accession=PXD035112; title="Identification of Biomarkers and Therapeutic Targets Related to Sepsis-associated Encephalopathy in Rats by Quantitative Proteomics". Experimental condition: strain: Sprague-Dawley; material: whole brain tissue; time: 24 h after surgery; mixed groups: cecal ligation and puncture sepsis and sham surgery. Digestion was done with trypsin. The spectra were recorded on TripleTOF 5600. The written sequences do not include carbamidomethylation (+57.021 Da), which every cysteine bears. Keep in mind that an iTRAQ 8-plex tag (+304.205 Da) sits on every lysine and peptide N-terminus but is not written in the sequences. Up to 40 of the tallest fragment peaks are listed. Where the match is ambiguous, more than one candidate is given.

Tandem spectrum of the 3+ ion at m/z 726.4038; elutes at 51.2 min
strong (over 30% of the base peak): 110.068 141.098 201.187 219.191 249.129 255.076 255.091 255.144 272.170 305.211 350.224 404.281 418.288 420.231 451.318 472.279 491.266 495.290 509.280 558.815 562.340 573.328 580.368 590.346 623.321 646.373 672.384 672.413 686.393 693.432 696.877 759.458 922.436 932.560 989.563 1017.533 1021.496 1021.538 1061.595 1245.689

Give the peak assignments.
272.17 = y2; 472.28 = y4; 573.33 = y5; 672.41 = y6; 932.56 = y8; 1061.60 = y9; 418.29 = b1; 509.28 = b6²⁺; 558.82 = b7²⁺; 1245.69 = b8; 696.88 = b9²⁺; 255.14 = y2-NH3; 305.21 = tag ion

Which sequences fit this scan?
LREGQEVEFLVTSLPR (99%)

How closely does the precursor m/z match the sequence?
-12.1 ppm, based on a calculated m/z of 726.4126.